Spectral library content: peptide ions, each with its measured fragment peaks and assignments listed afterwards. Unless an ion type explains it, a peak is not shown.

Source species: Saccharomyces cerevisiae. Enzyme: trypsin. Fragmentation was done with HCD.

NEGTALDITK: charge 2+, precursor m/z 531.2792
102.055 56 imm E
129.103 50 y1-H2O
130.087 27 y1-NH3
147.113 58 y1
216.098 95 a2
226.084 44 b2-H2O
244.094 59 b2
248.161 42 y2
300.158 17 internal ALD
361.247 39 y3
476.275 42 y4
589.358 49 y5
660.398 46 y6
761.444 20 y7
800.458 17 y8-H2O
818.464 100 y8
Chance of being right: 0.99